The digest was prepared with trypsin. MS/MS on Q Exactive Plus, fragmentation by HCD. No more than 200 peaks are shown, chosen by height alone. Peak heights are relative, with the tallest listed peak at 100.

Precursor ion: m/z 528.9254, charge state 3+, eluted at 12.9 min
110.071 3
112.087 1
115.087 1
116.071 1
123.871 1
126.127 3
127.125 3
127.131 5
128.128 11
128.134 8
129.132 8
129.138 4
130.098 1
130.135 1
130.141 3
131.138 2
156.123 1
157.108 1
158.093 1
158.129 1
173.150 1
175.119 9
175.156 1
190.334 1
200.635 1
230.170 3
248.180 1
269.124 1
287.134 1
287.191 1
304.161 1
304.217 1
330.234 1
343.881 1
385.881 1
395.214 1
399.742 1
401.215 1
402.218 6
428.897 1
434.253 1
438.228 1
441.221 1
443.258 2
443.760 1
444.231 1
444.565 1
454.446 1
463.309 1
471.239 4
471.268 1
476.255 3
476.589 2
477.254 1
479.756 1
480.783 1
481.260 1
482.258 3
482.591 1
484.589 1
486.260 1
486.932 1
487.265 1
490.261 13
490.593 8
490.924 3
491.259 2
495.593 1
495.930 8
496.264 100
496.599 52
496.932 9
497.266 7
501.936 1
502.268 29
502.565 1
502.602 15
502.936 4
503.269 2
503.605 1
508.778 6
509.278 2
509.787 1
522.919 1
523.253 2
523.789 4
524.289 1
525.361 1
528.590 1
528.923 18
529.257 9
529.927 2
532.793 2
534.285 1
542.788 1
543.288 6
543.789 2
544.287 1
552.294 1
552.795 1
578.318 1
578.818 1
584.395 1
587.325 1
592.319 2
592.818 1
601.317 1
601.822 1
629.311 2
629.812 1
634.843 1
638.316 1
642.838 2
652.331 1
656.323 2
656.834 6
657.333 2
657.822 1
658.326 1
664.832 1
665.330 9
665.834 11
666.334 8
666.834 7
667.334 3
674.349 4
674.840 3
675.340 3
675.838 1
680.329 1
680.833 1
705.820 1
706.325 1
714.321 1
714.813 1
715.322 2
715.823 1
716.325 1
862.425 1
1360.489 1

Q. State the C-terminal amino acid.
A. R, arginine.

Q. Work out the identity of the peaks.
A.
- y1, 175.119
- y2, 304.161
- y3, 441.221
- y4++, 399.742
- y5++, 443.258
- y6++, 508.778
- b1, 287.191
- b2, 402.218
- b8++, 705.820
- y1-H2O, 157.108
- y1-NH3, 158.093
- y2-NH3, 287.134
- y5-H2O++, 434.253
- y7-H3PO4++, 543.288
- b3-H3PO4, 471.239
- b6-H3PO4++, 523.789
- b7-H3PO4++, 592.319
- b8-H3PO4++, 656.834
- precursor-H3PO4+++, 496.264
- precursor-H2O+++, 522.919
- precursor-NH3+++, 523.253
- precursor+++, 528.923
- imm. H, 110.071
- imm. R-NH3, 112.087
- cleaved tag, 230.170
- reporter, 126.127
- reporter, 127.125
- reporter, 127.131
- reporter, 128.128
- reporter, 128.134
- reporter, 129.132
- reporter, 129.138
- reporter, 130.135
- reporter, 130.141
- reporter, 131.138
- y5++ isotope, 443.760
- precursor-H3PO4+++ isotope, 496.599
- precursor-H3PO4+++ 2nd isotope, 496.932
- precursor-H3PO4+++ 3rd isotope, 497.266
- y6++ isotope, 509.278
- b6-H3PO4++ isotope, 524.289
- precursor+++ isotope, 529.257
- y7-H3PO4++ isotope, 543.789
- y7-H3PO4++ 2nd isotope, 544.287
- b7-H3PO4++ isotope, 592.818
- b8-H3PO4++ isotope, 657.333
- b8++ isotope, 706.325

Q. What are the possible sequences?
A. [TMT6plex]-GDS[Phospho]MSK[TMT6plex]HER (99%)

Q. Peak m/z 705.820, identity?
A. m/z: 705.820 | Ion: b8++ | Description: the first 8 residues (GDSMSKHE), charge 2+

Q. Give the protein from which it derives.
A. Endonuclease/exonuclease/phosphatase family domain-containing protein 1 (eepd1, Q6TEQ0), residues 542 to 550.